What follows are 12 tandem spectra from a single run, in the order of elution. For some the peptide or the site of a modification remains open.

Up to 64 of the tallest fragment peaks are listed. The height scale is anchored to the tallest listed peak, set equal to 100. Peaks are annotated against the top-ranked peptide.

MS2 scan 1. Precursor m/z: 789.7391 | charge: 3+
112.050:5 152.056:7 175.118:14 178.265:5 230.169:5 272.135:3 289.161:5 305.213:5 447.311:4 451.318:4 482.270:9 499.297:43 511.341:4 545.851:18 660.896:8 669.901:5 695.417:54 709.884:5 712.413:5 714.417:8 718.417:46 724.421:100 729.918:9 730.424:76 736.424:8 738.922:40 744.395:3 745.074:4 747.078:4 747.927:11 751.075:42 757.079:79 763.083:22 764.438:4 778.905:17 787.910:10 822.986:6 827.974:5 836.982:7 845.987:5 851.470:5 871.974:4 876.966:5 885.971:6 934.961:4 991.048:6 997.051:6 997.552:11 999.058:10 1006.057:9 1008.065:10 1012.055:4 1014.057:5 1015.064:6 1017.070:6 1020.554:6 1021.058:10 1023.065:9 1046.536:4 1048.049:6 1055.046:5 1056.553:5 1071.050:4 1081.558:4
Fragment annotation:
175.12 y1 +R
289.16 y2 +N
499.30 y4 +PL
695.42 y6 +PV
447.31 b2^2 +[+304.2071]-K[+304.2071]R
511.34 b3^2 +Q
709.88 b6^2 +S[+79.9663]TE
934.96 b10^2
272.14 y2-NH3
482.27 y4-NH3
764.44 y7-H3PO4
851.47 y8-H3PO4
1081.56 y10-H3PO4
545.85 b4-H3PO4^2
660.90 b6-H3PO4^2
744.40 b7-H2O^2
787.91 b8-H3PO4^2
885.97 b10-H3PO4^2
991.05 b12-H3PO4^2
757.08 parent-H3PO4^3
305.21 tag ion
Candidates, best first:
1) [+304.2071]-K[+304.2071]RQS[+79.9663]TESS[+79.9663]PVPLNR (prob. 0.65)
2) [+304.2071]-K[+304.2071]RQS[+79.9663]TES[+79.9663]SPVPLNR (prob. 0.35)

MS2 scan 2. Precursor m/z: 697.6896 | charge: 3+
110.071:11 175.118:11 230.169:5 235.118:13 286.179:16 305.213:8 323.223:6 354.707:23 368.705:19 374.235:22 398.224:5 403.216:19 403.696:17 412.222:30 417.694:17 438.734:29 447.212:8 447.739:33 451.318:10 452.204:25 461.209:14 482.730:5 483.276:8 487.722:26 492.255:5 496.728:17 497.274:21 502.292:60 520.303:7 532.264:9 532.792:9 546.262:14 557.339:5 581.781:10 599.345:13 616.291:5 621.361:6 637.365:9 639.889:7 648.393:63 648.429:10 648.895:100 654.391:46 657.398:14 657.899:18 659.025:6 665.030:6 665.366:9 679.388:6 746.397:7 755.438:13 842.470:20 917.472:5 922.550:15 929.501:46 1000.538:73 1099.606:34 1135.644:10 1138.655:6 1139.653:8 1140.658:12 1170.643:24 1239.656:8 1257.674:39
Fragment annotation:
175.12 y1 +R
557.34 y5
654.39 y6 +P
755.44 y7 +T
842.47 y8 +S
929.50 y9 +S
1000.54 y10 +A
1099.61 y11 +V
1170.64 y12 +A
1257.67 y13 +S
746.40 y15^2 +PH
417.69 b5^2
461.21 b6^2 +S
496.73 b7^2 +A
546.26 b8^2 +V
581.78 b9^2 +A
637.37 y6-NH3
492.26 y10-NH3^2
1239.66 y13-H2O
502.29 b3-H3PO4
599.35 b4-H3PO4
368.71 b5-H3PO4^2
412.22 b6-H3PO4^2
452.20 b6-H2O^2
447.74 b7-H3PO4^2
487.72 b7-H2O^2
497.27 b8-H3PO4^2
532.79 b9-H3PO4^2
616.29 b10-H2O^2
665.03 parent-H3PO4^3
235.12 internal-PH
110.07 Imm-H
305.21 tag ion
665.37 parent-H3PO4^3 iso1
Candidates, best first:
1) [+304.2071]-AGS[+79.9663]PHSAVASSTPPSVVR (prob. 0.85)
Calculated monoisotopic mass: 2090.0482 Da

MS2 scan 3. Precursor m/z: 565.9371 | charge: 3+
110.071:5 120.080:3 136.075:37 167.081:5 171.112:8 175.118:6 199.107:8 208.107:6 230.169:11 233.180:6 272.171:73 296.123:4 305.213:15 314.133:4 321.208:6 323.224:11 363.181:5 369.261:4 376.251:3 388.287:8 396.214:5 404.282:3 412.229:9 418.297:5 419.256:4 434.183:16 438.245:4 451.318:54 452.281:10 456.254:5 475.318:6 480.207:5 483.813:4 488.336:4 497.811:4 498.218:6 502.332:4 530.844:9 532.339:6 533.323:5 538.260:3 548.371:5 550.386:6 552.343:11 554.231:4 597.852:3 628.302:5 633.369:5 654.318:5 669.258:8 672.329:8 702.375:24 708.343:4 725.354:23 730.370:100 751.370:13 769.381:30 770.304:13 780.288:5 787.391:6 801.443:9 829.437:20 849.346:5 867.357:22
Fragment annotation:
175.12 y1 +R
272.17 y2 +P
554.23 y4 +TT[+79.9663]
669.26 y5 +D
770.30 y6 +T
867.36 y7 +P
434.18 y7^2
452.28 b1 +[+304.2071]-F
730.37 b3 +DY
829.44 b4 +V
456.25 y4-H3PO4
672.33 y6-H3PO4
769.38 y7-H3PO4
849.35 y7-H2O
702.38 a3
801.44 a4
171.11 internal-PT-CO
199.11 internal-PT
296.12 internal-PTD-H2O
314.13 internal-PTD
120.08 Imm-F
136.08 Imm-Y
305.21 tag ion
Candidates, best first:
1) [+304.2071]-FDYVPTDTT[+79.9663]PR (prob. 0.90)
2) [+304.2071]-FDYVPTDT[+79.9663]TPR (prob. 0.10)
Calculated monoisotopic mass: 1694.7878 Da

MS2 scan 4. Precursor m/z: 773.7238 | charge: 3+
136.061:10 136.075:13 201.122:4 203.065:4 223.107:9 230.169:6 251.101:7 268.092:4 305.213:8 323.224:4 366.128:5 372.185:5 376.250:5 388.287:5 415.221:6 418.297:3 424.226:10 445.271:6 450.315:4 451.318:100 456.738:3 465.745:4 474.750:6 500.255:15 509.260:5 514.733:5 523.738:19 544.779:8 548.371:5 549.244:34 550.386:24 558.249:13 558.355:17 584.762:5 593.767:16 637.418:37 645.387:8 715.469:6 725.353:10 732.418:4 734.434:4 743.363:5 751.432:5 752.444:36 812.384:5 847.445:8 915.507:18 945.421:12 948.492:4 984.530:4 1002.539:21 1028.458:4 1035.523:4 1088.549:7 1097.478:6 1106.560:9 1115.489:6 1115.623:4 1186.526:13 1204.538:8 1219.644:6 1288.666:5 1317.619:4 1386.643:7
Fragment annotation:
451.32 y1 +K[+304.2071]
550.39 y2 +V
637.42 y3 +S
752.44 y4 +D
915.51 y5 +Y
1002.54 y6 +S
1115.62 y7 +L
376.25 b1 +[+304.2071]-A
743.36 b4 +S[+79.9663]LS
945.42 b6 +SD
1204.54 b9 +TSA
1317.62 b10 +L
734.43 y4-H2O
984.53 y6-H2O
445.27 b2-H3PO4
558.36 b3-H3PO4
645.39 b4-H3PO4
725.35 b4-H2O
732.42 b5-H3PO4
812.38 b5-H2O
847.45 b6-H3PO4
948.49 b7-H3PO4
1028.46 b7-H2O
1035.52 b8-H3PO4
1115.49 b8-H2O
1106.56 b9-H3PO4
1186.53 b9-H2O
1219.64 b10-H3PO4
1386.64 b11-H2O
201.12 internal-LS
203.07 internal-SD
223.11 internal-SY-CO
251.10 internal-SY
366.13 internal-SYD
136.08 Imm-Y
305.21 tag ion
Candidates, best first:
1) [+304.2071]-AS[+79.9663]LSSDTSALSYDSVK[+304.2071] (prob. 0.98)
Calculated monoisotopic mass: 2318.1540 Da

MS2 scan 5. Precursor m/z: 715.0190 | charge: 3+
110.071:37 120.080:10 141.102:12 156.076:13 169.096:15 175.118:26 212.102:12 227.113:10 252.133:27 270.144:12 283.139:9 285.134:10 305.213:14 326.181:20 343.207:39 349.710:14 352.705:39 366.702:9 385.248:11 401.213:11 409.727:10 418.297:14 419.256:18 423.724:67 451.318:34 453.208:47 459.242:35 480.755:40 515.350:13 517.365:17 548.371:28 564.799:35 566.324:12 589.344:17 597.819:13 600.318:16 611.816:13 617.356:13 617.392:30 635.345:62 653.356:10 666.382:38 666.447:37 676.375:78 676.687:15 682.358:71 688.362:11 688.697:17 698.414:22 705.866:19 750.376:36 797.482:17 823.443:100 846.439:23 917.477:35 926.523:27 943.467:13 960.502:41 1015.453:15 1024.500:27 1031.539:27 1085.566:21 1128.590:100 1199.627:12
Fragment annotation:
175.12 y1 +R
343.21 y3 +PA
589.34 y5 +FV
676.38 y6 +S
823.44 y7 +F
960.50 y8 +H
480.76 y8^2
1031.54 y9 +A
1128.59 y10 +P
564.80 y10^2
1199.63 y11 +A
600.32 y11^2
705.87 y13^2 +PN
419.26 b1 +[+304.2071]-N
566.32 b2 +F
1015.45 b6
326.18 y3-NH3
943.47 y8-NH3
635.35 b3-H3PO4
846.44 b5-H3PO4
917.48 b6-H3PO4
1085.57 b8-H3PO4
611.82 b9-H3PO4^2
682.36 parent-H3PO4^3
141.10 internal-AP-CO
169.10 internal-AP
212.10 internal-PN
283.14 internal-PNA
285.13 internal-HF
110.07 Imm-H
120.08 Imm-F
305.21 tag ion
Candidates, best first:
1) [+304.2071]-NFS[+79.9663]PNAPAHFSFVPAR (prob. 0.98)
Calculated monoisotopic mass: 2142.0373 Da

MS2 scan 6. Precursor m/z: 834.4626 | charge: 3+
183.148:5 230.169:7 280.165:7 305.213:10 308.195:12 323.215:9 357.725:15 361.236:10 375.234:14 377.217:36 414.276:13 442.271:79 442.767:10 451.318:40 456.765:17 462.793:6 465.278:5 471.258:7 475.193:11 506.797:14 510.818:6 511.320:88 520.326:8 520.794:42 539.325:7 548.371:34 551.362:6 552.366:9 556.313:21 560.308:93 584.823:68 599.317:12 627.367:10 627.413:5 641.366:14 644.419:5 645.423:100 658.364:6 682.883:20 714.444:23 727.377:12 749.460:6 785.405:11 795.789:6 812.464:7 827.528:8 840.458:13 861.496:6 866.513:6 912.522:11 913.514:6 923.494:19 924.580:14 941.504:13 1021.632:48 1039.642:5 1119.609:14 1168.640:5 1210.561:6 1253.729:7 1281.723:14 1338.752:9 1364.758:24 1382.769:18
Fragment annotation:
451.32 y1 +K[+304.2071]
548.37 y2 +P
645.42 y3 +P
323.22 y3^2
1119.61 y7
560.31 y7^2
442.27 b1 +[+304.2071]-H
539.33 b2 +P
749.46 b4 +PL
375.23 b4^2
912.52 b5 +Y
456.77 b5^2
520.79 b6^2 +Q
556.31 b7^2 +A
1168.64 b8 +G
584.82 b8^2
1281.72 b9 +L
641.37 b9^2
1382.77 b10 +T
627.41 y3-H2O
714.44 y4-H3PO4
357.73 y4-H3PO4^2
827.53 y5-H3PO4
924.58 y6-H3PO4
462.79 y6-H3PO4^2
1021.63 y7-H3PO4
511.32 y7-H3PO4^2
658.36 y9-H2O^2
1364.76 b10-H2O
682.88 b10-H2O^2
414.28 a1
1253.73 a9
308.20 internal-PPL
471.26 internal-PPLY
475.19 internal-PPLS[+79.9663]
599.32 internal-PPLYQ
305.21 tag ion
Candidates, best first:
1) [+304.2071]-HPPLYQAGLTPPLS[+79.9663]PPK[+304.2071] (prob. 0.99)
Calculated monoisotopic mass: 2500.3740 Da

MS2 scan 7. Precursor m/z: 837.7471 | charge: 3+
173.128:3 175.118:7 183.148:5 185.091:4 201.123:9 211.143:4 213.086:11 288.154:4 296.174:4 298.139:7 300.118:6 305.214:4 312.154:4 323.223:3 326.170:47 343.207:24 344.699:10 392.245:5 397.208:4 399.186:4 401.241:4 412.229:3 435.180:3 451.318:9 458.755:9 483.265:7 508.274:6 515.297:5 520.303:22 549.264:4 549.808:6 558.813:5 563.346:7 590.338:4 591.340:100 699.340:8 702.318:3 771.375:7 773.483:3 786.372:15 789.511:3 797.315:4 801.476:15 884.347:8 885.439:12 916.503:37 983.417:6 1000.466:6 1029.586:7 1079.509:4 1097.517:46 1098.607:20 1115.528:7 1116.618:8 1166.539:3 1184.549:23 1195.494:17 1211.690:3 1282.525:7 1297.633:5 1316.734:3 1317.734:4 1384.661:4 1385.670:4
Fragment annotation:
175.12 y1 +R
343.21 y3 +PA
797.32 y7
884.35 y8 +S
983.42 y9 +V
1195.49 y11 +PD
1282.53 y12 +S
392.25 b1 +[+304.2071]-S
520.30 b2 +Q
591.34 b3 +A
801.48 b5 +PL
916.50 b6 +D
1029.59 b7 +L
1116.62 b8 +S
1316.73 b10 +LS
412.23 y4-H3PO4
483.27 y5-H3PO4
699.34 y7-H3PO4
786.37 y8-H3PO4
885.44 y9-H3PO4
1000.47 y10-H3PO4
1097.52 y11-H3PO4
549.26 y11-H3PO4^2
1184.55 y12-H3PO4
1297.63 y13-H3PO4
1384.66 y14-H3PO4
1098.61 b8-H2O
1211.69 b9-H2O
563.35 a3
773.48 a5
173.13 internal-LS-CO
183.15 internal-PL-CO
185.09 internal-SP
201.12 internal-LS
211.14 internal-PL
213.09 internal-PD
288.15 internal-SLS
300.12 internal-SPD
312.15 internal-PDV
326.17 internal-PLD
397.21 internal-APLD
399.19 internal-SPDV
401.24 internal-LSLS
305.21 tag ion
1317.73 b10 iso1
1385.67 y14-H3PO4 iso1
Candidates, best first:
1) [+304.2071]-SQAPLDLSLSPDVSSEAS[+79.9663]PAR (prob. 0.99)
Calculated monoisotopic mass: 2510.2226 Da

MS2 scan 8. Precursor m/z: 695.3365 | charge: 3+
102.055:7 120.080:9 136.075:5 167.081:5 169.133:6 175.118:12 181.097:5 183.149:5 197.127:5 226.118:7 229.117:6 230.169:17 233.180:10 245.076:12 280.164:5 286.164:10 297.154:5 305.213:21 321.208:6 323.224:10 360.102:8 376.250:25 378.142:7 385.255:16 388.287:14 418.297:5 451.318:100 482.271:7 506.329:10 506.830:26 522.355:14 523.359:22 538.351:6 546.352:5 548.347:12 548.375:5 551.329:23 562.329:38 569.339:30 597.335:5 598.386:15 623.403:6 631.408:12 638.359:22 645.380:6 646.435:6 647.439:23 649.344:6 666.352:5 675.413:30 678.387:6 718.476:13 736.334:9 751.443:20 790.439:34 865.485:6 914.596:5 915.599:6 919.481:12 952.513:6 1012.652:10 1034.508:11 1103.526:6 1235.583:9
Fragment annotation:
175.12 y1 +R
385.26 y3 +PL
569.34 y5 +PS
736.33 y6 +S[+79.9663]
376.25 b1 +[+304.2071]-A
562.33 b2 +W
675.41 b3 +L
790.44 b4 +D
919.48 b5 +E
1034.51 b6 +D
1235.58 b8 +SN
551.33 y5-H2O
638.36 y6-H3PO4
751.44 y7-H3PO4
865.49 y8-H3PO4
952.51 y9-H3PO4
1103.53 b7-H2O
360.10 internal-DED
378.14 internal-LS[+79.9663]P
102.06 Imm-E
305.21 tag ion
Candidates, best first:
1) [+304.2071]-AWLDEDSNLS[+79.9663]PSPLR (prob. 0.80)
2) [+304.2071]-AWLDEDSNLSPS[+79.9663]PLR (prob. 0.20)

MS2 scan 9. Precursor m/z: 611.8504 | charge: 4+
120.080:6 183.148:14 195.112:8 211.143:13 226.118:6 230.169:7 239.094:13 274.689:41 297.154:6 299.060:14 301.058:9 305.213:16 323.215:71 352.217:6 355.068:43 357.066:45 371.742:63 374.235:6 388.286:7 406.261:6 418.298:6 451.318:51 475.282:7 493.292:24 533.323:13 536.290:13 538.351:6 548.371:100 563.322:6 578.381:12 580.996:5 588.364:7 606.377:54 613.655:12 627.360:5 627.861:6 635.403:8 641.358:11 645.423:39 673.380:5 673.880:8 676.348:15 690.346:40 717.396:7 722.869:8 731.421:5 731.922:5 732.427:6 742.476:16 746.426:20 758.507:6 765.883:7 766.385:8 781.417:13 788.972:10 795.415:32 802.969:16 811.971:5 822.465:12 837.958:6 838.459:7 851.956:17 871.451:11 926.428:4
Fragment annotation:
451.32 y1 +K[+304.2071]
548.37 y2 +P
274.69 y2^2
645.42 y3 +P
323.22 y3^2
742.48 y4 +P
371.74 y4^2
418.30 b1 +[+304.2071]-L
533.32 b2 +D
690.35 b9^2
795.42 b11^2 +PL
851.96 b12^2 +L
536.29 b7-H3PO4^2
641.36 b9-H3PO4^2
746.43 b11-H3PO4^2
802.97 b12-H3PO4^2
183.15 internal-PI-CO
195.11 internal-PP
211.14 internal-PI
305.21 tag ion
Candidates, best first:
1) [+304.2071]-LDERPSS[+79.9663]PIPLLPPPK[+304.2071] (prob. 0.80)
2) [+304.2071]-LDERPS[+79.9663]SPIPLLPPPK[+304.2071] (prob. 0.15)

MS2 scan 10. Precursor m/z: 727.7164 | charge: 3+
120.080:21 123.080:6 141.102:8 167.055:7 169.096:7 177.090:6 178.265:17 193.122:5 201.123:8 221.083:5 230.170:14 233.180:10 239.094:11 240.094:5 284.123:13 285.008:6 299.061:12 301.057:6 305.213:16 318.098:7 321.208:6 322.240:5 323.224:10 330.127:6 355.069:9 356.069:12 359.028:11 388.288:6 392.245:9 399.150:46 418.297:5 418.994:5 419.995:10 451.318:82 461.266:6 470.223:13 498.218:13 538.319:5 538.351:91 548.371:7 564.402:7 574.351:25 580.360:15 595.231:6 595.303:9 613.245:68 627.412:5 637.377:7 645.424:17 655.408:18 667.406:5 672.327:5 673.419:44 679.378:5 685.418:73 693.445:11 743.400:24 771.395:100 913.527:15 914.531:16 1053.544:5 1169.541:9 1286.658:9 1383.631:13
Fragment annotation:
451.32 y1 +K[+304.2071]
538.35 y2 +S
685.42 y3 +F
913.53 y5 +DI
392.25 b1 +[+304.2071]-S
672.33 b3 +S[+79.9663]L
771.40 b4 +V
1169.54 b8
1383.63 b10 +VD
667.41 y3-H2O
461.27 b2-H3PO4
574.35 b3-H3PO4
673.42 b4-H3PO4
743.40 a4
141.10 internal-PA-CO
169.10 internal-PA
284.12 internal-PAD
330.13 internal-DDV
399.15 internal-PADD
498.22 internal-PADDV
613.25 internal-PADDVD
120.08 Imm-F
305.21 tag ion
914.53 y5 iso1
Candidates, best first:
1) [+304.2071]-SS[+79.9663]LVPADDVDIFSK[+304.2071] (prob. 0.98)
Calculated monoisotopic mass: 2180.1263 Da

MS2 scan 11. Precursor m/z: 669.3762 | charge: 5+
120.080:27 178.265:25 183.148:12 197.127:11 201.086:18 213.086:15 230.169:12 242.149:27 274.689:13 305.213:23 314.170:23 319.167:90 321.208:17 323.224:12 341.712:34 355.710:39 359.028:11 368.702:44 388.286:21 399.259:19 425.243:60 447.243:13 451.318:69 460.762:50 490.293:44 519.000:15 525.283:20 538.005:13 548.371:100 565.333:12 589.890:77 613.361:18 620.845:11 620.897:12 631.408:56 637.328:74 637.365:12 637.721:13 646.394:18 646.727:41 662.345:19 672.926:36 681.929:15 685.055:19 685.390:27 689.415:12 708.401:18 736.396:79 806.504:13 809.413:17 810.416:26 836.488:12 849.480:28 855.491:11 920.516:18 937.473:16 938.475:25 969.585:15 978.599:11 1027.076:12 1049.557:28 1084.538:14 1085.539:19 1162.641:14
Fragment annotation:
451.32 y1 +K[+304.2071]
548.37 y2 +P
274.69 y2^2
589.89 y5^2 +PTK[+304.2071]
1027.08 y13^2
685.06 y13^3
490.29 b2 +[+304.2071]-AN
637.33 b3 +M[+15.9949]
736.40 b4 +V
849.48 b5 +L
920.52 b6 +A
1049.56 b7 +E
1162.64 b8 +I
631.41 y6-H3PO4^2
681.93 y7-H3PO4^2
855.49 y10-H2O^2
708.40 a4
314.17 internal-LAE
305.21 tag ion
685.39 y13^3 iso1
Candidates, best first:
1) [+304.2071]-ANM[+15.9949]VLAEIQPDLGPLTT[+79.9663]PTK[+304.2071]PK[+304.2071] (prob. 0.95)
Calculated monoisotopic mass: 3341.8492 Da

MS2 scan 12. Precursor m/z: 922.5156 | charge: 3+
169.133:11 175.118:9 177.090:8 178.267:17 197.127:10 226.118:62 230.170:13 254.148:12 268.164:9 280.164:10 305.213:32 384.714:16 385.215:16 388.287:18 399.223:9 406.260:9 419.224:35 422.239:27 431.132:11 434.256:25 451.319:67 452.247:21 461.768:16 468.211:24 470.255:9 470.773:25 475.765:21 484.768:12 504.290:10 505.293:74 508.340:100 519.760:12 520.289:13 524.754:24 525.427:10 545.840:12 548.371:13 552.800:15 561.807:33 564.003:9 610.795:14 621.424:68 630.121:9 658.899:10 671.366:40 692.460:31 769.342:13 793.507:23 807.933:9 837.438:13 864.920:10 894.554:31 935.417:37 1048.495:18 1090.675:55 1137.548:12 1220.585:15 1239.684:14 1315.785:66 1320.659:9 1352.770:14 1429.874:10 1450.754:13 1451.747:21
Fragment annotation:
451.32 y1 +K[+304.2071]
508.34 y2 +G
621.42 y3 +L
692.46 y4 +A
793.51 y5 +T
894.55 y6 +T
1090.68 y8 +PV
545.84 y8^2
1315.79 y10 +PQ
434.26 b1 +[+304.2071]-E
505.29 b2 +A
769.34 b4 +PS[+79.9663]
1137.55 b8
1450.75 b11 +TVL
671.37 b4-H3PO4
935.42 b6-H2O
1048.50 b7-H2O
1220.59 b9-H2O
1239.68 b10-H3PO4
1352.77 b11-H3PO4
406.26 a1
169.13 internal-PV-CO
197.13 internal-PV
226.12 internal-PQ
399.22 internal-PVTT
422.24 internal-PQPV
305.21 tag ion
1451.75 b11 iso1
Candidates, best first:
1) [+304.2071]-EAPS[+79.9663]PSIATVLPQPVTTALGK[+304.2071] (prob. 0.99)
Calculated monoisotopic mass: 2764.5273 Da

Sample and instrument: Sample details: fraction: 1. enzyme=trypsin. Fragmentation type: HCD.